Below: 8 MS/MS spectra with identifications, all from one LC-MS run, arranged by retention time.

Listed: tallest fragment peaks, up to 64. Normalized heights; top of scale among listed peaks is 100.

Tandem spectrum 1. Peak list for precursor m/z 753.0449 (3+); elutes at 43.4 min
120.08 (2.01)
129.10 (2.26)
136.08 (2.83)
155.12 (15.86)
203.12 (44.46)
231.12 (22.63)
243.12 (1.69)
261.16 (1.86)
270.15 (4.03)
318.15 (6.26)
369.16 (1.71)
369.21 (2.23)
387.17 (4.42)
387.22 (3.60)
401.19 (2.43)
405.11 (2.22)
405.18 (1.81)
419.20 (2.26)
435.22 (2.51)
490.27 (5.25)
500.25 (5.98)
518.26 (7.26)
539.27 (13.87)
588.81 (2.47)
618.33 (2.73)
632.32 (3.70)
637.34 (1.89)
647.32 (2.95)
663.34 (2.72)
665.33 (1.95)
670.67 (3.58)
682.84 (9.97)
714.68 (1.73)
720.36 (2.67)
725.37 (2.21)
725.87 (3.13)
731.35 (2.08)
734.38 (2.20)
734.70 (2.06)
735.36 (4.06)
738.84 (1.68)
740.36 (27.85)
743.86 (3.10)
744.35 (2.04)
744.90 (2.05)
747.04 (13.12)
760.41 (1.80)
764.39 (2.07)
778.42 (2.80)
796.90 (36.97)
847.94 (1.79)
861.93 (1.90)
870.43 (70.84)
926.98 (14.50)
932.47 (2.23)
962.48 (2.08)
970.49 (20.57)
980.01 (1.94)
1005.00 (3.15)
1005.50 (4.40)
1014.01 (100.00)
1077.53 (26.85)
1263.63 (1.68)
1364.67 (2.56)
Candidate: VMSSLFLDTSVPGEERTNFK
Estimated confidence: secure, 99%
Theoretical neutral mass: 2256.1096 Da
Bonds covered: 10 of 19
Fragment matches: 1077.53 -> y9+; 539.27 -> y9++; 588.81 -> y10++; 1263.63 -> y11+; 632.32 -> y11++; 1364.67 -> y12+; 682.84 -> y12++; 740.36 -> y13++; 796.90 -> y14++; 870.43 -> y15++; 926.98 -> y16++; 970.49 -> y17++; 1014.01 -> y18++; 231.12 -> b2+; 318.15 -> b3+; 405.18 -> b4+; 518.26 -> b5+; 665.33 -> b6+; 778.42 -> b7+; 129.10 -> y1-H2O+; 962.48 -> y8-H2O+; 731.35 -> y13-H2O++; 1005.00 -> y18-H2O++; 1005.50 -> y18-NH3++; 387.17 -> b4-H2O+; 500.25 -> b5-H2O+; 647.32 -> b6-H2O+; 760.41 -> b7-H2O+; 203.12 -> a2+; 490.27 -> a5+; 637.34 -> a6+; 747.04 -> precursor-H2O+++; 261.16 -> internal LF; 419.20 -> internal MSSL; 435.22 -> internal SSLF; 120.08 -> imm(F)

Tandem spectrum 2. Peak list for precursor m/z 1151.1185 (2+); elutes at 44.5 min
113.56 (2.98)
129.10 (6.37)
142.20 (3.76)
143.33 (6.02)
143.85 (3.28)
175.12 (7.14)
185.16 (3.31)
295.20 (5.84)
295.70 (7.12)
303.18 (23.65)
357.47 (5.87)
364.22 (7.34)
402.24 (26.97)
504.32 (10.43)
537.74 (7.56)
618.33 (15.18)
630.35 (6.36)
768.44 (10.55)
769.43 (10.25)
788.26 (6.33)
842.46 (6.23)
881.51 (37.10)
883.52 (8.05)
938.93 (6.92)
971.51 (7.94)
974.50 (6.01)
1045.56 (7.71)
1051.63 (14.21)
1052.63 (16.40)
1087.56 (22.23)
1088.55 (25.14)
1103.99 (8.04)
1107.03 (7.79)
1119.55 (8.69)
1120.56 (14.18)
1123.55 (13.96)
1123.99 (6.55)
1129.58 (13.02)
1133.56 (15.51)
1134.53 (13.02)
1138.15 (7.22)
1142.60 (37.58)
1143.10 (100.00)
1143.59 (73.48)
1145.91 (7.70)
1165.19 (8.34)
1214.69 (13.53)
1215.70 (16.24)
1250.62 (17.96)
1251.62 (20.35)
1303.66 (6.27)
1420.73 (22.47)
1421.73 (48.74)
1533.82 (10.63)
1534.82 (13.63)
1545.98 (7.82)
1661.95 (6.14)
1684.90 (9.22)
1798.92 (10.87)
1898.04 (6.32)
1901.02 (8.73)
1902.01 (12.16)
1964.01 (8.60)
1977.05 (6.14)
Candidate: YKIVTYLGLYNNQITDVGAR
Estimated confidence: probable, 90%
Theoretical neutral mass: 2300.2165 Da
Bonds covered: 9 of 19
Fragment matches: 175.12 -> y1+; 303.18 -> y3+; 402.24 -> y4+; 618.33 -> y6+; 1087.56 -> y10+; 1250.62 -> y11+; 1420.73 -> y13+; 1533.82 -> y14+; 504.32 -> b4+; 768.44 -> b6+; 881.51 -> b7+; 1051.63 -> b9+; 1214.69 -> b10+; 842.46 -> b14++; 1142.60 -> precursor-NH3++; 1052.63 -> b9+ isotope; 1088.55 -> y10+ isotope; 1143.10 -> precursor-NH3++ isotope; 1215.70 -> b10+ isotope; 1251.62 -> y11+ isotope; 1534.82 -> y14+ isotope

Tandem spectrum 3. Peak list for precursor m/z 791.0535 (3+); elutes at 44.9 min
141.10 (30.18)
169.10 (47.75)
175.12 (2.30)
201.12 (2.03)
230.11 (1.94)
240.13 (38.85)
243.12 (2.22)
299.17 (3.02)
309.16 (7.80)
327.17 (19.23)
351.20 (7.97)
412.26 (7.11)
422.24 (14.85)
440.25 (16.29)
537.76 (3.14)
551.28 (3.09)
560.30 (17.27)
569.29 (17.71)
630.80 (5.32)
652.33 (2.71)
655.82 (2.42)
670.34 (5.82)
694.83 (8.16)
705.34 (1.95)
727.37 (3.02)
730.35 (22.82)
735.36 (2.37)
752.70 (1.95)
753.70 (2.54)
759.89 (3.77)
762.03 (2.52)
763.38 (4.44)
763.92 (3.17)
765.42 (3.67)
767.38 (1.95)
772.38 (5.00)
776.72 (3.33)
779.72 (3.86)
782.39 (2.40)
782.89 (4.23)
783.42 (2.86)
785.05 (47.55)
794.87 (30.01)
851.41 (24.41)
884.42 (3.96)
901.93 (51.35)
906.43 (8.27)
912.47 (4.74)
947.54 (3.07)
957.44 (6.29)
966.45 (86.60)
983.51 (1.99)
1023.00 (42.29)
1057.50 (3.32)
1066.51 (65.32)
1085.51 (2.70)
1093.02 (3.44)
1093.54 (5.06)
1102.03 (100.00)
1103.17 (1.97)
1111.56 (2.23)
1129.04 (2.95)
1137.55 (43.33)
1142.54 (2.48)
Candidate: PAASLETLEAQWRENDAQWR
Estimated confidence: secure, 99%
Theoretical neutral mass: 2370.1353 Da
Bonds covered: 15 of 19
Fragment matches: 175.12 -> y1+; 560.30 -> y4+; 537.76 -> y8++; 630.80 -> y9++; 694.83 -> y10++; 730.35 -> y11++; 794.87 -> y12++; 851.41 -> y13++; 901.93 -> y14++; 966.45 -> y15++; 1023.00 -> y16++; 1066.51 -> y17++; 1102.03 -> y18++; 1137.55 -> y19++; 169.10 -> b2+; 240.13 -> b3+; 327.17 -> b4+; 440.25 -> b5+; 569.29 -> b6+; 670.34 -> b7+; 783.42 -> b8+; 912.47 -> b9+; 983.51 -> b10+; 1111.56 -> b11+; 727.37 -> b13++; 906.43 -> b16++; 957.44 -> y15-H2O++; 1093.02 -> y18-H2O++; 1129.04 -> y19-NH3++; 309.16 -> b4-H2O+; 422.24 -> b5-H2O+; 551.28 -> b6-H2O+; 652.33 -> b7-H2O+; 765.42 -> b8-H2O+; 782.89 -> b14-H2O++; 141.10 -> a2+; 299.17 -> a4+; 412.26 -> a5+; 785.05 -> precursor-H2O+++; 201.12 -> internal SL; 230.11 -> internal AAS

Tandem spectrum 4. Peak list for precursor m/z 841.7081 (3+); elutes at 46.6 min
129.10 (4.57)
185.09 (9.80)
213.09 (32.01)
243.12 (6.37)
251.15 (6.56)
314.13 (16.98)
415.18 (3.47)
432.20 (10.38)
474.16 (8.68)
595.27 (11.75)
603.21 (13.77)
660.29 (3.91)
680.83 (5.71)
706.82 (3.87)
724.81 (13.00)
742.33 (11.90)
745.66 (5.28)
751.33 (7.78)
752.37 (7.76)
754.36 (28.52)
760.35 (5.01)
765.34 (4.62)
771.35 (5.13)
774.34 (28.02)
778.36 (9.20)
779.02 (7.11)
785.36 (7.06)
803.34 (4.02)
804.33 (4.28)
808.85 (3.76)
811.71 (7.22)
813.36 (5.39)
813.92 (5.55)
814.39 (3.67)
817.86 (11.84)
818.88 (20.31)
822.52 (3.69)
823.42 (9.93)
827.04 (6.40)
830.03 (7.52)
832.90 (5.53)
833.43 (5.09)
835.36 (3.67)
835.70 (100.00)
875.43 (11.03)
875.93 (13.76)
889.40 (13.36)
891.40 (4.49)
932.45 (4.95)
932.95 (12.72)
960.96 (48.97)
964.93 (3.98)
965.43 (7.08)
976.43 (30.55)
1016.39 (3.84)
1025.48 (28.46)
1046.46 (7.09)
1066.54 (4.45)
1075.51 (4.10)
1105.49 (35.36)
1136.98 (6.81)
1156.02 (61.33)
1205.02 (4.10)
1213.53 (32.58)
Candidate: PDTC[Carbamidomethyl]EGNLEFREVSFFYPC[Carbamidomethyl]R
Estimated confidence: secure, 99%
Theoretical neutral mass: 2522.0995 Da
Bonds covered: 17 of 19
Fragment matches: 432.20 -> y3+; 595.27 -> y4+; 742.33 -> y5+; 889.40 -> y6+; 976.43 -> y7+; 1075.51 -> y8+; 680.83 -> y10++; 754.36 -> y11++; 818.88 -> y12++; 875.43 -> y13++; 932.45 -> y14++; 960.96 -> y15++; 1025.48 -> y16++; 1105.49 -> y17++; 1156.02 -> y18++; 1213.53 -> y19++; 213.09 -> b2+; 314.13 -> b3+; 474.16 -> b4+; 603.21 -> b5+; 1016.39 -> b9+; 660.29 -> b11++; 724.81 -> b12++; 774.34 -> b13++; 817.86 -> b14++; 891.40 -> b15++; 964.93 -> b16++; 1046.46 -> b17++; 415.18 -> y3-NH3+; 1205.02 -> y19-NH3++; 765.34 -> b13-H2O++; 808.85 -> b14-H2O++; 185.09 -> a2+; 835.70 -> precursor-H2O+++; 875.93 -> y13++ isotope; 965.43 -> b16++ isotope

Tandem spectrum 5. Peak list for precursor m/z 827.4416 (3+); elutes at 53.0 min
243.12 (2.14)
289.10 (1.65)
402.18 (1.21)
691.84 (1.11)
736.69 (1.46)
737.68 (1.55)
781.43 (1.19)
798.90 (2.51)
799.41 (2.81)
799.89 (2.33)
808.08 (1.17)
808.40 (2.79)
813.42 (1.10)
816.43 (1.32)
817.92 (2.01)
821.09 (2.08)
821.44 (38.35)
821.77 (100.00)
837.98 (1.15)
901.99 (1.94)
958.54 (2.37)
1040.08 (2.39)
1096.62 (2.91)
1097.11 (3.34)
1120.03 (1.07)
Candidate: QC[Carbamidomethyl]LYLQLEHVEQELRLVGPR
Estimated confidence: probable, 90%
Theoretical neutral mass: 2479.3006 Da
Bonds covered: 6 of 19
Fragment matches: 781.43 -> y13++; 837.98 -> y14++; 901.99 -> y15++; 958.54 -> y16++; 1040.08 -> y17++; 1096.62 -> y18++; 289.10 -> b2+; 402.18 -> b3+; 821.44 -> precursor-H2O+++; 821.77 -> precursor-NH3+++

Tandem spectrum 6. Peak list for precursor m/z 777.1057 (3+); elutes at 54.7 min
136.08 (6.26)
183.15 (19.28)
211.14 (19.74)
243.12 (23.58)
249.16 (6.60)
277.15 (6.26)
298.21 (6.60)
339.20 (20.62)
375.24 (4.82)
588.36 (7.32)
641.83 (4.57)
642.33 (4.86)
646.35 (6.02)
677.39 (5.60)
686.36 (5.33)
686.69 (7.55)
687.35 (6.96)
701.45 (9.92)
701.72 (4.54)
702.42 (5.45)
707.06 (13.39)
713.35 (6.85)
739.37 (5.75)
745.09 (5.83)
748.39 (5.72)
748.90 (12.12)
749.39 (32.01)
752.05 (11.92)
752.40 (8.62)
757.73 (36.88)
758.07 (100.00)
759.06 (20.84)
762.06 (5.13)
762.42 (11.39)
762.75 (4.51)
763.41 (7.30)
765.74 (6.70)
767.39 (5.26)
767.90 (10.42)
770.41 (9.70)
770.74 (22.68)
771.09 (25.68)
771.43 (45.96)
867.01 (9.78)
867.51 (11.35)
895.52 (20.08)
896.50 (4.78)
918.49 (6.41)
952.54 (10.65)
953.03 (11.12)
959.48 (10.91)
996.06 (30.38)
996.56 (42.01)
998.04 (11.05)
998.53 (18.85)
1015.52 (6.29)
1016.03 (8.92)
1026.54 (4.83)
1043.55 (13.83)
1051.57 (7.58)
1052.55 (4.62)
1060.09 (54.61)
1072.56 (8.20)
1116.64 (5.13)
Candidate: PIQSNGPIIYYILLRNGIER
Estimated confidence: probable, 90%
Theoretical neutral mass: 2328.2954 Da
Bonds covered: 6 of 19
Fragment matches: 867.01 -> y14++; 895.52 -> y15++; 952.54 -> y16++; 996.06 -> y17++; 1060.09 -> y18++; 707.06 -> y18+++; 1116.64 -> y19++; 211.14 -> b2+; 339.20 -> b3+; 183.15 -> a2+; 771.43 -> precursor-NH3+++; 136.08 -> imm(Y); 867.51 -> y14++ isotope; 996.56 -> y17++ isotope

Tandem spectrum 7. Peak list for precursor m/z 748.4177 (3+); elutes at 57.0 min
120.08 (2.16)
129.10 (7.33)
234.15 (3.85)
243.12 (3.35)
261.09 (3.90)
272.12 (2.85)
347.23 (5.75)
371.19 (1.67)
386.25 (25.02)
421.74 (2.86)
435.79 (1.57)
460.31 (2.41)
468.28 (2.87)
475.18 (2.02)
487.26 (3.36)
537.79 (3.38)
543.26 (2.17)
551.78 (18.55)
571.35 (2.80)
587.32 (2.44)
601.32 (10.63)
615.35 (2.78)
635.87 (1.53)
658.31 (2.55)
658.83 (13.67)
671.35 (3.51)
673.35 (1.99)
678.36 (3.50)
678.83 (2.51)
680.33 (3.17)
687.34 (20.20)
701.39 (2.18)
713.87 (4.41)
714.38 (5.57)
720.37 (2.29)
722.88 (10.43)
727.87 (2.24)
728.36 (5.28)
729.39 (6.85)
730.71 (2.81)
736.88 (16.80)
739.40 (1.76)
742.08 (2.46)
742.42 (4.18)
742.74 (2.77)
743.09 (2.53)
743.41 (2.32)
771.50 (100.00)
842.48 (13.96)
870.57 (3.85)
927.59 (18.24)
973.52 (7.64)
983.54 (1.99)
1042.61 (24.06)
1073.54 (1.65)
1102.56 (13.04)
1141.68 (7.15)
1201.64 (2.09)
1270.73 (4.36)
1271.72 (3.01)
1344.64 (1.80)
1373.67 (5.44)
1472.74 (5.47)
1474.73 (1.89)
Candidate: KPELFNIMEVDGVPTLILSK
Estimated confidence: secure, 99%
Theoretical neutral mass: 2242.2283 Da
Bonds covered: 12 of 19
Fragment matches: 234.15 -> y2+; 347.23 -> y3+; 460.31 -> y4+; 771.50 -> y7+; 386.25 -> y7++; 870.57 -> y8+; 435.79 -> y8++; 927.59 -> y9+; 1042.61 -> y10+; 1141.68 -> y11+; 571.35 -> y11++; 1270.73 -> y12+; 635.87 -> y12++; 701.39 -> y13++; 468.28 -> b4+; 615.35 -> b5+; 842.48 -> b7+; 421.74 -> b7++; 973.52 -> b8+; 487.26 -> b8++; 1102.56 -> b9+; 551.78 -> b9++; 1201.64 -> b10+; 601.32 -> b10++; 658.83 -> b11++; 1373.67 -> b12+; 687.34 -> b12++; 1472.74 -> b13+; 736.88 -> b13++; 129.10 -> y1-H2O+; 678.83 -> b12-NH3++; 727.87 -> b13-H2O++; 728.36 -> b13-NH3++; 742.42 -> precursor-H2O+++; 742.74 -> precursor-NH3+++; 261.09 -> internal ME; 272.12 -> internal VDG; 371.19 -> internal VDGV; 475.18 -> internal MEVD; 714.38 -> internal PELFNI; 120.08 -> imm(F)

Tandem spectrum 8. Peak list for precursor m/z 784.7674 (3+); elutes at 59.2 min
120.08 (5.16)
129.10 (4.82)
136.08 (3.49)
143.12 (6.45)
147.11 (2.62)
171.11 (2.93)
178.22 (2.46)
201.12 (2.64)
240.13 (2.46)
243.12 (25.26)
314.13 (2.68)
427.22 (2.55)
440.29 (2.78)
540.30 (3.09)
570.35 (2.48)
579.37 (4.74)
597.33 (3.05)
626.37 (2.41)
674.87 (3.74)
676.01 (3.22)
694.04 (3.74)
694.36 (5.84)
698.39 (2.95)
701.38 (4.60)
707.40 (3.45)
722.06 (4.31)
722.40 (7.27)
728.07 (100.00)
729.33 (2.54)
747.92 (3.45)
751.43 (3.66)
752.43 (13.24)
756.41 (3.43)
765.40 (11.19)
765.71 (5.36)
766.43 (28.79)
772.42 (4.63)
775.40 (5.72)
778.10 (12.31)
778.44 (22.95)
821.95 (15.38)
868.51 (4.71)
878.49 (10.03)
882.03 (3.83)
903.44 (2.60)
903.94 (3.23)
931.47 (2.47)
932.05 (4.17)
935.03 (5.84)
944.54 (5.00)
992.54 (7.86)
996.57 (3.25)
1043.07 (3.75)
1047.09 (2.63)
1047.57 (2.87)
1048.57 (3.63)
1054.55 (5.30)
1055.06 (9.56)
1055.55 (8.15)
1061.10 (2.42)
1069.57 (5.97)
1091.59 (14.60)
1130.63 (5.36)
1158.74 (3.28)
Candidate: GLPTDLLLQQVEATLTREQAR
Estimated confidence: probable, 90%
Theoretical neutral mass: 2351.2809 Da
Bonds covered: 8 of 20
Fragment matches: 701.38 -> y12++; 765.40 -> y13++; 821.95 -> y14++; 878.49 -> y15++; 935.03 -> y16++; 992.54 -> y17++; 1043.07 -> y18++; 1091.59 -> y19++; 728.07 -> y19+++; 171.11 -> b2+; 597.33 -> b6+; 143.12 -> a2+

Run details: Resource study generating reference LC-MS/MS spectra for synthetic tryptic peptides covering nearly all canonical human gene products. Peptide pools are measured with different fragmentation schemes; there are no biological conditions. Experimental condition: run type: standard. Method used for fragmentation: HCD. Sample: chemically synthesised peptides.